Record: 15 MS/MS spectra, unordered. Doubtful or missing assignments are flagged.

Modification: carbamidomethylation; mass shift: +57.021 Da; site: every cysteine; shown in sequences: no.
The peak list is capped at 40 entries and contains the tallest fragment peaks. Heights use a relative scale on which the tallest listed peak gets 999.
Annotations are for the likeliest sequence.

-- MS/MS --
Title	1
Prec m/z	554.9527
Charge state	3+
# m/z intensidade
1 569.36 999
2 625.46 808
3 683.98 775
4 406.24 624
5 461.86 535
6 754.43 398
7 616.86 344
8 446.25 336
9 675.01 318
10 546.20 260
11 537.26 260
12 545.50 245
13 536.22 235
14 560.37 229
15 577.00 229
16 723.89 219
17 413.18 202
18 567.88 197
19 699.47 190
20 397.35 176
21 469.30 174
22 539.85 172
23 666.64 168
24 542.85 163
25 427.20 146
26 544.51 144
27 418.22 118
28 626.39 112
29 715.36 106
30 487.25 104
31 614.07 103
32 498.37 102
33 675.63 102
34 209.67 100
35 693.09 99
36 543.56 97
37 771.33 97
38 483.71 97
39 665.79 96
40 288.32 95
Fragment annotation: 288.32 -> y2 | 487.25 -> y4 | 544.51 -> y5 | 569.36 -> y10++ | 675.63 -> y12++ | 413.18 -> b4 | 625.46 -> b6 | 754.43 -> b7 | 469.30 -> y4-H2O | 406.24 -> y8-H3PO4++ | 577.00 -> y11-H3PO4++ | 683.98 -> y13-H3PO4++ | 539.85 -> b11-H3PO4++ | 560.37 -> b10++ or y10-H2O++ | 626.39 -> b6 iso1
Peptide matches: {"VVDVLVES[Phospho]PTGAQLR": 0.98}

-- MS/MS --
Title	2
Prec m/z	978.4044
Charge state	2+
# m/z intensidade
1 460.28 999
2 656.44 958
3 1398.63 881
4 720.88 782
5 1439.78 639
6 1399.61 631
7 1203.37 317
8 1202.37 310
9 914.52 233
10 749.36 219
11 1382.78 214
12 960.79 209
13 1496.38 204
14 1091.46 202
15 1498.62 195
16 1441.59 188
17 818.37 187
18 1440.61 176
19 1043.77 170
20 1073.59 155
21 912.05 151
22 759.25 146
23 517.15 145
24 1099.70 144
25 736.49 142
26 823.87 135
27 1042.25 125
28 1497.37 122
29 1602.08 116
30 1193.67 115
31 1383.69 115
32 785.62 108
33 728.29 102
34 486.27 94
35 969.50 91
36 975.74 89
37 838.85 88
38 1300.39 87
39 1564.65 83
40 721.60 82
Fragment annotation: 460.28 -> y4 | 656.44 -> y6 | 785.62 -> y7 | 914.52 -> y8 | 1099.70 -> y10 | 1439.78 -> y13 | 517.15 -> b4 | 728.29 -> b6 | 1300.39 -> b11 | 759.25 -> b7-H3PO4 | 1073.59 -> b10-H3PO4 | 1398.63 -> b13-H3PO4 | 969.50 -> precursor-H2O++ | 1399.61 -> b13-H3PO4 iso1 | 1440.61 -> y13 iso1
Peptide matches: {"AS[Phospho]YDPNEGQEEPVPSTR": 0.99}

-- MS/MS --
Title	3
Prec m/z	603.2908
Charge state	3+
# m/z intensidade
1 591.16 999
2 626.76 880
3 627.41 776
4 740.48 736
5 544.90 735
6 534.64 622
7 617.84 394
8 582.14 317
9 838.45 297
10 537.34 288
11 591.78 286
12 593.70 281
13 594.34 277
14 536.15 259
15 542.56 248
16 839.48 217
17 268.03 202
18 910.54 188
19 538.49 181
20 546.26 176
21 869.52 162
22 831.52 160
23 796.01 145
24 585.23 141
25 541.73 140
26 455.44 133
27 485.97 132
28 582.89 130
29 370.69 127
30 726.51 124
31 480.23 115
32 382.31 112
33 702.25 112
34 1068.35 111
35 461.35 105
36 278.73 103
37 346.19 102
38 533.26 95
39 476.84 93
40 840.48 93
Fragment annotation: 346.19 -> y4 | 278.73 -> y6++ | 627.41 -> y7 | 740.48 -> y8 | 869.52 -> y9 | 594.34 -> b5 | 838.45 -> b7 | 1068.35 -> b9 | 534.64 -> b9++ | 591.16 -> b10++ | 626.76 -> b11++ | 796.01 -> b15++ | 831.52 -> b16++ | 476.84 -> y10-H2O++ | 461.35 -> b8-H2O++ | 542.56 -> b10-H3PO4++ | 617.84 -> b11-H2O++ | 370.69 -> b7-H3PO4++ or y8++ | 485.97 -> y10++ or b9-H3PO4++
Peptide matches: {"ARS[Phospho]AQDETELAPLAGAK": 0.95}

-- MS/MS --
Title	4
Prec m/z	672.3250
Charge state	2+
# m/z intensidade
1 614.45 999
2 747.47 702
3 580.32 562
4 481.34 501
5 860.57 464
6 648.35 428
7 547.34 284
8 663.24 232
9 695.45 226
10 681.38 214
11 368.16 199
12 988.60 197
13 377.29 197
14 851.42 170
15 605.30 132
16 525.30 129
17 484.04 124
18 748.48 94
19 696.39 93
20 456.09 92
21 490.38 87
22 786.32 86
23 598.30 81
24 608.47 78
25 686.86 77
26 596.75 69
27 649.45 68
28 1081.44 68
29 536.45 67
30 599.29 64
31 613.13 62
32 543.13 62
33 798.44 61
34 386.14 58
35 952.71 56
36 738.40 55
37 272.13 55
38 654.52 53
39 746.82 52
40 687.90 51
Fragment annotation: 377.29 -> y3 | 490.38 -> y4 | 547.34 -> y5 | 648.35 -> y6 | 747.47 -> y7 | 860.57 -> y8 | 988.60 -> y10 | 484.04 -> b5 | 536.45 -> y11-H2O++ | 386.14 -> b5-H3PO4 | 598.30 -> b7-H3PO4 | 663.24 -> precursor-H2O++ | 649.45 -> y6 iso1 | 748.48 -> y7 iso1
Peptide matches: {"S[Phospho]STGALVTGLTEK": 0.50, "SS[Phospho]TGALVTGLTEK": 0.25, "SST[Phospho]GALVTGLTEK": 0.20}

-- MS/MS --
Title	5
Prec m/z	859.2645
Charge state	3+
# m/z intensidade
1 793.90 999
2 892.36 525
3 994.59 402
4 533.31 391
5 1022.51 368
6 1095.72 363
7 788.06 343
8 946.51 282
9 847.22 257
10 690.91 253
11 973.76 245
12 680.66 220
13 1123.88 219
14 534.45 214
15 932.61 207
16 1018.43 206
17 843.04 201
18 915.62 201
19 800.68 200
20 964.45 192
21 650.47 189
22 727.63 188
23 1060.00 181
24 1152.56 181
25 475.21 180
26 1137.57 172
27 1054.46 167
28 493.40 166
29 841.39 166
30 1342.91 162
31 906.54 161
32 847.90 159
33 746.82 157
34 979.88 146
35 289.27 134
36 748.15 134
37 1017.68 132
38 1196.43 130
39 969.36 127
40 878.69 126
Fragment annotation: 289.27 -> y3 | 533.31 -> y5 | 892.36 -> y8 | 690.91 -> y12++ | 748.15 -> b7 | 1196.43 -> b11 | 843.04 -> b15++ | 1022.51 -> b18++ | 969.36 -> b10-H3PO4 | 793.90 -> b15-H3PO4++ | 973.76 -> b18-H3PO4++ | 1095.72 -> b20-H3PO4++ | 1123.88 -> b21-H3PO4++ | 1152.56 -> b22-H3PO4++
Peptide matches: {"GGLS[Phospho]GS[Phospho]EDGM[Oxidation]EEDDEDDEDEGGR": 0.90}

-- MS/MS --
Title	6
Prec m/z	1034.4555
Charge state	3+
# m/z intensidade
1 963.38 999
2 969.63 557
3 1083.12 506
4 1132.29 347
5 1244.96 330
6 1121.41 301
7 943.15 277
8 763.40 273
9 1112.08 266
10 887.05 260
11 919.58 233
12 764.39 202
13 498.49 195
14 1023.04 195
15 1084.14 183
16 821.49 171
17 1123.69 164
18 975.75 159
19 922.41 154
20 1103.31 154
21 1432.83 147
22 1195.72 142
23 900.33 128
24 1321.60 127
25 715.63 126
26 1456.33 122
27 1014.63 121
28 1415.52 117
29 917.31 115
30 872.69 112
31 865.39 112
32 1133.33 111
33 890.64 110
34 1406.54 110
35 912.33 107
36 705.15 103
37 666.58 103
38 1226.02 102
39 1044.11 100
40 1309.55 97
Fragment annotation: 1132.29 -> y24++ | 1244.96 -> y26++ | 865.39 -> b19++ | 1121.41 -> b24++ | 1406.54 -> b29++ | 763.40 -> y7-H3PO4 | 1112.08 -> b24-H2O++ | 1415.52 -> b30-H3PO4++ | 900.33 -> y8-H3PO4 or y18++ | 1083.12 -> y24-H3PO4++ or y23++
Peptide matches: {"FTPTS[Phospho]PKPPAGAAAGGPSGFGAVHPYGSS[Phospho]DR": 0.20, "FT[Phospho]PTSPKPPAGAAAGGPSGFGAVHPYGSS[Phospho]DR": 0.15, "FTPTS[Phospho]PKPPAGAAAGGPSGFGAVHPYGS[Phospho]SDR": 0.15, "FT[Phospho]PTSPKPPAGAAAGGPSGFGAVHPYGS[Phospho]SDR": 0.15}

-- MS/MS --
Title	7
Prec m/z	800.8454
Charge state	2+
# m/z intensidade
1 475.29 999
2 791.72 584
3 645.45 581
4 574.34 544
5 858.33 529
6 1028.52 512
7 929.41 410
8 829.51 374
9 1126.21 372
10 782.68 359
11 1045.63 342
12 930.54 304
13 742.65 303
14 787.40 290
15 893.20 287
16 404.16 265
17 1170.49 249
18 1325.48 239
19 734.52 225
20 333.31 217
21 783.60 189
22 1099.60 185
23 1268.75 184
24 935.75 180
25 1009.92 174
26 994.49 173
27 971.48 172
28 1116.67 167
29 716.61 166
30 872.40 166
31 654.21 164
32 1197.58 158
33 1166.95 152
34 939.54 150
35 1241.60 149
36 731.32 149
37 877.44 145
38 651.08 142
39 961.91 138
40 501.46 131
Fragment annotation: 333.31 -> y3 | 404.16 -> y4 | 475.29 -> y5 | 574.34 -> y6 | 645.45 -> y7 | 829.51 -> y9 | 930.54 -> y10 | 1045.63 -> y11 | 1116.67 -> y12 | 1197.58 -> b12 | 787.40 -> b8-H3PO4 | 858.33 -> b9-H3PO4 | 929.41 -> b10-H3PO4 | 1028.52 -> b11-H3PO4 | 1170.49 -> b13-H3PO4 | 1241.60 -> b14-H3PO4 | 1099.60 -> b12-H3PO4 or y12-NH3 | 791.72 -> precursor-H2O++
Peptide matches: {"S[Phospho]SDDADTLAAVAAASR": 0.85, "SS[Phospho]DDADTLAAVAAASR": 0.15}

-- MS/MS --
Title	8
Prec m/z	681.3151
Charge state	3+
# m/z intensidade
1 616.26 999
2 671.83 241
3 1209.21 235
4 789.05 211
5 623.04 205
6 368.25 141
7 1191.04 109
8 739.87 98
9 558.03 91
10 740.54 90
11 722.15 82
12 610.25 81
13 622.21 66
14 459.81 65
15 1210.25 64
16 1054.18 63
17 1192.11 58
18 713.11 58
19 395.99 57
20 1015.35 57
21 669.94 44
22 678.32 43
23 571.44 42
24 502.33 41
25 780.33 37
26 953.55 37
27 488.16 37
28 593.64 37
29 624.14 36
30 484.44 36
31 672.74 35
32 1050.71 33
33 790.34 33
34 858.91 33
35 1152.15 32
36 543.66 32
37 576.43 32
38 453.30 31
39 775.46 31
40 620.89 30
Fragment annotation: 740.54 -> y14++ | 789.05 -> y15++ | 790.34 -> b7 | 1015.35 -> b9 | 558.03 -> b10++ | 678.32 -> b13++ | 722.15 -> b14++ | 502.33 -> y5-H3PO4 | 739.87 -> y15-H3PO4++ | 858.91 -> y17-H3PO4++ | 368.25 -> b4-H3PO4 | 616.26 -> b6-H2O
Peptide matches: {"RAAS[Phospho]PARQPVAAVSGSNS[Phospho]R": 0.50, "RAAS[Phospho]PARQPVAAVSGS[Phospho]NSR": 0.35, "RAAS[Phospho]PARQPVAAVS[Phospho]GSNSR": 0.10}

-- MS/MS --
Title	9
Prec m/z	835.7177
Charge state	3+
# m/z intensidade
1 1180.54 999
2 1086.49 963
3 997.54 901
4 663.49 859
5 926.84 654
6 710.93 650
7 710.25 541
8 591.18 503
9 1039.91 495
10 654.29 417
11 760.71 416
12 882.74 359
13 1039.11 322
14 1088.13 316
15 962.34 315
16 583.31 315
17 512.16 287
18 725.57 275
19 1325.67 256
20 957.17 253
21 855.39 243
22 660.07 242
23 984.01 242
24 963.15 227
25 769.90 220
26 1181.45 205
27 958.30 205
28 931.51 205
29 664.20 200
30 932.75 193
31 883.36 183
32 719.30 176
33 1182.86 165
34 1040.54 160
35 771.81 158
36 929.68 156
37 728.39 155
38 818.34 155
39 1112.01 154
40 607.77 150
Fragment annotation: 512.16 -> y4 | 583.31 -> y5 | 654.29 -> y6 | 883.36 -> y9 | 1180.54 -> y12 | 591.18 -> y12++ | 710.25 -> y15++ | 931.51 -> y19++ | 1086.49 -> b9 | 1325.67 -> b12 | 663.49 -> b12++ | 855.39 -> b16++ | 926.84 -> b18++ | 962.34 -> b19++ | 997.54 -> b20++ | 1088.13 -> b21++ | 1039.11 -> b21-H3PO4++ | 1181.45 -> y12 iso1
Peptide matches: {"KQEEEIAEEPAAPEASAAAAT[Phospho]PSK": 0.75, "KQEEEIAEEPAAPEASAAAATPS[Phospho]K": 0.15}

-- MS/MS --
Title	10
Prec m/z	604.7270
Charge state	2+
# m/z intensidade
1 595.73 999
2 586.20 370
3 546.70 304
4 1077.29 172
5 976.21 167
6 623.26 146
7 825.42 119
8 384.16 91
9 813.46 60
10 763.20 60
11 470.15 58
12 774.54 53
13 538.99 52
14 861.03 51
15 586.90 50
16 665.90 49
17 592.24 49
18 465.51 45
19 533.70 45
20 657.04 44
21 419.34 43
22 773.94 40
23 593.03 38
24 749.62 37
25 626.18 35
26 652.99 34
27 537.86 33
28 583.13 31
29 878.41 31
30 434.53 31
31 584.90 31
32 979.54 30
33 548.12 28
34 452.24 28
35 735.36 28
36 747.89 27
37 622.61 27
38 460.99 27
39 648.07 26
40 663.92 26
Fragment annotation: 419.34 -> y4 | 586.20 -> y5 | 825.42 -> y8 | 384.16 -> b3 | 623.26 -> b6 | 976.21 -> b9 | 1077.29 -> b10 | 763.20 -> b8-H3PO4 | 878.41 -> b9-H3PO4 | 979.54 -> b10-H3PO4 | 595.73 -> precursor-H2O++
Peptide matches: {"TTT[Phospho]PAAS[Phospho]ADTL": 0.45, "T[Phospho]TTPAAS[Phospho]ADTL": 0.30, "TT[Phospho]TPAAS[Phospho]ADTL": 0.25}

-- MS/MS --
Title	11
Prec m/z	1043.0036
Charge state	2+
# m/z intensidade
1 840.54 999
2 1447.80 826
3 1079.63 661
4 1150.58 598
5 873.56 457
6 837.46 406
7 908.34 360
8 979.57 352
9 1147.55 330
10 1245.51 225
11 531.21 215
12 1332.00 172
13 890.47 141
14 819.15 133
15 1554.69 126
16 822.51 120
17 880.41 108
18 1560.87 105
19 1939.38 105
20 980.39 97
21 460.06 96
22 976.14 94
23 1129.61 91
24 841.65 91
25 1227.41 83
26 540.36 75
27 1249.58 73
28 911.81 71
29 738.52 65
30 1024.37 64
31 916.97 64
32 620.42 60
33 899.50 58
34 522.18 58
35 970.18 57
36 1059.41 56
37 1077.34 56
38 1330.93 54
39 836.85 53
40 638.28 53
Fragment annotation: 460.06 -> y6 | 531.21 -> y7 | 840.54 -> y10 | 1079.63 -> y13 | 1150.58 -> y14 | 1249.58 -> y15 | 1447.80 -> y17 | 1560.87 -> y18 | 873.56 -> y20++ | 916.97 -> y21++ | 638.28 -> b6 | 1077.34 -> b11 | 1245.51 -> b13 | 1554.69 -> b16 | 822.51 -> y10-H2O | 540.36 -> b6-H3PO4 | 620.42 -> b6-H2O | 738.52 -> b8-H3PO4 | 819.15 -> b8-NH3 | 837.46 -> b9-H3PO4 | 908.34 -> b10-H3PO4 | 979.57 -> b11-H3PO4 | 1059.41 -> b11-H2O | 1147.55 -> b13-H3PO4 | 1227.41 -> b13-H2O | 841.65 -> y10 iso1 | 980.39 -> b11-H3PO4 iso1
Peptide matches: {"T[Phospho]ASGQLPTVAAPAPPDAGAGAGK": 0.70, "TAS[Phospho]GQLPTVAAPAPPDAGAGAGK": 0.30}

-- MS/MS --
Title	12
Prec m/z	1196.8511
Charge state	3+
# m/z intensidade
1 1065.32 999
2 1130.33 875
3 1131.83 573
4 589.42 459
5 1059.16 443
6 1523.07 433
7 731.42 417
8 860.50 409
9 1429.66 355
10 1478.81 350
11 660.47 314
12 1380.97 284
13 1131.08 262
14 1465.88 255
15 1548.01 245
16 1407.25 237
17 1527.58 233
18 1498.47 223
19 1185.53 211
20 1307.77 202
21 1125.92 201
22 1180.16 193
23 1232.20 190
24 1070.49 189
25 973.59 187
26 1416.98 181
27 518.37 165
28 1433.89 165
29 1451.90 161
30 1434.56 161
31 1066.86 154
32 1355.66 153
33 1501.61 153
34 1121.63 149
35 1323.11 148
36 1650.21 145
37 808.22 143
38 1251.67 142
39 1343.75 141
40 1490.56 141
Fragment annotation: 518.37 -> y5 | 589.42 -> y6 | 660.47 -> y7 | 731.42 -> y8 | 860.50 -> y9 | 973.59 -> y10 | 1180.16 -> y21++ | 1307.77 -> y24++ | 1434.56 -> y26++ | 1343.75 -> b13 | 1429.66 -> b25++ | 1380.97 -> b25-H3PO4++ | 1451.90 -> b27-H3PO4++ | 1523.07 -> b29-H3PO4++ | 1130.33 -> y31+++ or b21-H3PO4++ | 1498.47 -> y28-H3PO4++ or y27++
Peptide matches: {"EAPPTPERPLAALS[Phospho]YAS[Phospho]SDDEEELEAAAASGQR": 0.15, "EAPPTPERPLAALS[Phospho]YASS[Phospho]DDEEELEAAAASGQR": 0.15, "EAPPTPERPLAALSYAS[Phospho]S[Phospho]DDEEELEAAAASGQR": 0.10, "EAPPT[Phospho]PERPLAALSYAS[Phospho]SDDEEELEAAAASGQR": 0.10}

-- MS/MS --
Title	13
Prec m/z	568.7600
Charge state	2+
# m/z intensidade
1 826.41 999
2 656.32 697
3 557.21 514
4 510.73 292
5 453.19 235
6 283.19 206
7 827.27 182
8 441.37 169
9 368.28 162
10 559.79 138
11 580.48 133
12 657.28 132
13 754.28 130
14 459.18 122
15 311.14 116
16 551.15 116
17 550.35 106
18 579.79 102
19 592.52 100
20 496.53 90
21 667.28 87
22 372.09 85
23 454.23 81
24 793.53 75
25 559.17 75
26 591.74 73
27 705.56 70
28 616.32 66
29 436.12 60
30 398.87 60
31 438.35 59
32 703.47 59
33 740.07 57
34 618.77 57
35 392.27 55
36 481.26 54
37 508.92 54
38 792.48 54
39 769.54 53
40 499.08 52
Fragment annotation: 557.21 -> y5 | 656.32 -> y6 | 826.41 -> y8 | 311.14 -> b2 | 368.28 -> b3 | 481.26 -> b4 | 580.48 -> b5 | 667.28 -> b6 | 459.18 -> y5-H3PO4 | 793.53 -> b8-H3PO4 | 283.19 -> a2 | 453.19 -> y4-NH3 or a4 | 559.79 -> precursor-H2O++ | 657.28 -> y6 iso1 | 827.27 -> y8 iso1
Peptide matches: {"FYGLVSS[Phospho]GAR": 0.95, "FYGLVS[Phospho]SGAR": 0.05}

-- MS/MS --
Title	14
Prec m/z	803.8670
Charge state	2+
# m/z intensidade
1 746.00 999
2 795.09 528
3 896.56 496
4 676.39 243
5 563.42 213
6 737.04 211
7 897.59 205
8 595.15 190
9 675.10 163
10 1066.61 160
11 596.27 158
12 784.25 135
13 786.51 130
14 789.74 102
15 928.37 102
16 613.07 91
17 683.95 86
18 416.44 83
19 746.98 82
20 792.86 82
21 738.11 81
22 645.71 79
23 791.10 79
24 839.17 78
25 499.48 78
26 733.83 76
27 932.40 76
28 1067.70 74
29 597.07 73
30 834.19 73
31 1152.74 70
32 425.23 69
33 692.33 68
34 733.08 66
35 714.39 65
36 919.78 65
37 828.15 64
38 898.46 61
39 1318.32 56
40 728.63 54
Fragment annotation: 416.44 -> y3 | 563.42 -> y4 | 676.39 -> y5 | 896.56 -> y7 | 1066.61 -> y9 | 645.71 -> y11++ | 733.08 -> y13++ | 683.95 -> y13-H3PO4++ | 795.09 -> precursor-H2O++ | 897.59 -> y7 iso1 | 1067.70 -> y9 iso1
Peptide matches: {"AASSGS[Phospho]GIGYIM[Oxidation]LQR": 0.70, "AAS[Phospho]SGSGIGYIM[Oxidation]LQR": 0.15, "AASS[Phospho]GSGIGYIM[Oxidation]LQR": 0.15}

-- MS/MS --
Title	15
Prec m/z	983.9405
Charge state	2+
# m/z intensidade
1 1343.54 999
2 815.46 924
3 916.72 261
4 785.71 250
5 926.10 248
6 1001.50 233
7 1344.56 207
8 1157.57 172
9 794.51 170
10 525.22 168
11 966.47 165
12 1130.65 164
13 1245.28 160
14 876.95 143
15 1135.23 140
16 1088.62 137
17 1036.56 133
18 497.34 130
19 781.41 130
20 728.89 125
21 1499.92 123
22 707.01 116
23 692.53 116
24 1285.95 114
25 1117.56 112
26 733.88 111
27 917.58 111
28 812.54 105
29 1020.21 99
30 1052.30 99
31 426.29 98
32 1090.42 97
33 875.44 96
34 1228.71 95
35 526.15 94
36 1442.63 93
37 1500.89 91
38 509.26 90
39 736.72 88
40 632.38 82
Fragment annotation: 815.46 -> y7 | 1001.50 -> y9 | 1088.62 -> y10 | 1343.54 -> y13 | 728.89 -> y14++ | 812.54 -> y15++ | 966.47 -> b9 | 781.41 -> b8-H3PO4 | 1344.56 -> y13 iso1
Peptide matches: {"QQSS[Phospho]LPSASSVPADEEVR": 0.45, "QQS[Phospho]SLPSASSVPADEEVR": 0.40}

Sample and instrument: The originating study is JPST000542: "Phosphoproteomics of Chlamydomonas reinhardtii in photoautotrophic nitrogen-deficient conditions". Cleavage enzyme: trypsin. Instrument: LTQ Orbitrap. Fragment tolerance: 0.5 m/z.